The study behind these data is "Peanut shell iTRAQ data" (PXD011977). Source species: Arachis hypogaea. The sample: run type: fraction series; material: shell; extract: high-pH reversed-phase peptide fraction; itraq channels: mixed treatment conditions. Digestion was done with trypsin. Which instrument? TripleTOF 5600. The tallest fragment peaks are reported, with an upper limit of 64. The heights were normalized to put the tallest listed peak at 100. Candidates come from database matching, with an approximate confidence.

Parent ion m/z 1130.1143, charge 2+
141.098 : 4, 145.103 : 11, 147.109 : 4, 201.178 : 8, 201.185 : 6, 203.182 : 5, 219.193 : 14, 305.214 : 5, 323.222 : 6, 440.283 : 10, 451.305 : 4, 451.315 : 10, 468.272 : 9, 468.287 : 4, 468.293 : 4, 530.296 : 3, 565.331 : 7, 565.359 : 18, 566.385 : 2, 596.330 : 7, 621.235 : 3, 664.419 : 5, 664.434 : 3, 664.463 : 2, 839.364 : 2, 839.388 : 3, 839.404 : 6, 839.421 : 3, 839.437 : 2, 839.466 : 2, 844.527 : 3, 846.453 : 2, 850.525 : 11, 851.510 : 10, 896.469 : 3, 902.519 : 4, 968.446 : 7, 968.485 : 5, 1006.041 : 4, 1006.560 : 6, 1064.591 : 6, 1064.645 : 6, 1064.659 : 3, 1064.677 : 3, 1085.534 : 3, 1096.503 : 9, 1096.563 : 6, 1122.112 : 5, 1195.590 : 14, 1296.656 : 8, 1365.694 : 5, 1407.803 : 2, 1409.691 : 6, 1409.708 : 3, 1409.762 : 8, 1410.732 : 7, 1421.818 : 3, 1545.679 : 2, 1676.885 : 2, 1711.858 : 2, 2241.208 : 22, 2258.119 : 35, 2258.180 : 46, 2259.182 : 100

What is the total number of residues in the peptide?
A total of 13 residues.

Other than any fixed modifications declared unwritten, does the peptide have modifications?
Yes. On the peptide: an iTRAQ 8-plex tag on the N-terminus and an iTRAQ 8-plex tag on K13.

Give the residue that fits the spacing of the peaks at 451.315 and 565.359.
The gap amounts to 114.044; the matching residue is asparagine (N) at residue mass 114.043.

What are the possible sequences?
* [iTRAQ8plex]-YQQDEQVTLWVNK[iTRAQ8plex] (prob. 99%)

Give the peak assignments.
m/z 440.283: a1+
m/z 451.315: y1+
m/z 468.272: b1+
m/z 565.359: y2+
m/z 596.330: b2+
m/z 664.434: y3+
m/z 839.421: b4+
m/z 850.525: y4+
m/z 896.469: y12++
m/z 968.446: b5+
m/z 1064.645: y6+
m/z 1096.503: b6+
m/z 1195.590: b7+
m/z 1296.656: b8+
m/z 1409.708: b9+
m/z 1676.885: b11-H2O+